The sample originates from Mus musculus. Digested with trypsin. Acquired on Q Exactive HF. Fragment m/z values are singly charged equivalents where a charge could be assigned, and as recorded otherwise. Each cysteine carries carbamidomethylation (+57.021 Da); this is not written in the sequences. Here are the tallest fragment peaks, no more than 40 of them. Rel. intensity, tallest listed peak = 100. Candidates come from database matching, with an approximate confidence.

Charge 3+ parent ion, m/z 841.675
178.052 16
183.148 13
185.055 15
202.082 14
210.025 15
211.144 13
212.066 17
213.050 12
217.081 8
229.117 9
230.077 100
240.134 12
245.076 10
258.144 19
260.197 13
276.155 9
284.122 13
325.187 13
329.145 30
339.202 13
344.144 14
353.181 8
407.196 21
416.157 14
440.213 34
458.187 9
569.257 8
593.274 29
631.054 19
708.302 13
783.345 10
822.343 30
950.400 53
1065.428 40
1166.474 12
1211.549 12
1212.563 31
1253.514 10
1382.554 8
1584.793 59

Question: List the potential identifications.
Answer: DNVEDPLNDEESTDGANDWMEK
Assignment confidence: very high

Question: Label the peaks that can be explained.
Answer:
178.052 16 none
183.148 13 PL-CO internal
185.055 15 none
202.082 14 a2
210.025 15 none
211.144 13 PL internal
212.066 17 b2-H2O
213.050 12 b2-NH3
217.081 8 ES internal
229.117 9 VE internal
230.077 100 b2
240.134 12 none
245.076 10 ED internal
258.144 19 y2-H2O
260.197 13 none
276.155 9 y2
284.122 13 none
325.187 13 PLN internal
329.145 30 b3
339.202 13 none
344.144 14 VED internal
353.181 8 none
407.196 21 y3
416.157 14 NDW internal
440.213 34 DPLN internal
458.187 9 b4
569.257 8 PLNDE internal
593.274 29 y4
631.054 19 none
708.302 13 y5
783.345 10 b7
822.343 30 y6
950.400 53 y8
1065.428 40 y9
1166.474 12 y10
1211.549 12 none
1212.563 31 none
1253.514 10 y11
1382.554 8 y12
1584.793 59 none

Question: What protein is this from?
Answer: Calcium-binding and spermatid-specific protein 1 (Cabs1, Q8C633), residues 275 to 296.

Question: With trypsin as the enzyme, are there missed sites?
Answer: Missed sites: 0.

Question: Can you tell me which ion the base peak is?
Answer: m/z 230.077 is identified as b2, representing the first 2 residues (DN), charge 1+.

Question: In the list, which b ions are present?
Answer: b2, b3, b4 and b7.